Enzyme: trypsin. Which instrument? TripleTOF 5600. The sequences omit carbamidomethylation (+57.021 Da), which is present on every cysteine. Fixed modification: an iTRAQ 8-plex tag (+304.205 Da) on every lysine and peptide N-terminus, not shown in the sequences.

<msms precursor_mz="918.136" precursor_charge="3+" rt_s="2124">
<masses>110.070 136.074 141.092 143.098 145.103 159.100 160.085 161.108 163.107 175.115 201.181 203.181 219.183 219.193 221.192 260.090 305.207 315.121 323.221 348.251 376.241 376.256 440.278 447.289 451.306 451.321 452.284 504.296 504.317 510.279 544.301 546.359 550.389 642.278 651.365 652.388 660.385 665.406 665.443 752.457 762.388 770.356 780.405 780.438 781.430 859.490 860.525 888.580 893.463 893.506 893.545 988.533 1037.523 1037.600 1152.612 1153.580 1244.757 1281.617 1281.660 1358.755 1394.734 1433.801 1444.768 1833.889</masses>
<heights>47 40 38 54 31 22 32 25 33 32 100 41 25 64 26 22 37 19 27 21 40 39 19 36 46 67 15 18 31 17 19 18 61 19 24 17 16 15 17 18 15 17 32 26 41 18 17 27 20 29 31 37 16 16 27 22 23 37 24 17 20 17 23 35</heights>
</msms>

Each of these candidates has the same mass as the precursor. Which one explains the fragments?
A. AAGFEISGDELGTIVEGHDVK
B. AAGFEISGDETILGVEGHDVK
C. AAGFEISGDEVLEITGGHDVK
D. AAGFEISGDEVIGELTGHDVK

AAGFEISGDELGTIVEGHDVK, labeled A. Matching b and y ions: 16 for A, 14 for B, 12 for C and 12 for D.

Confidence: very strong, 99%
Annotated peaks:
y1	451.321
y2	550.389
y3	665.406
y5	859.490
y6	988.533
y7 2+	544.301
y10	1358.755
y19 2+	1153.580
b1	376.256
b2	447.289
b3	504.317
b4	651.365
b5	780.405
b6	893.506
b10	1281.617
b11	1394.734
a1	348.251
internal SGD	260.090
imm H	110.070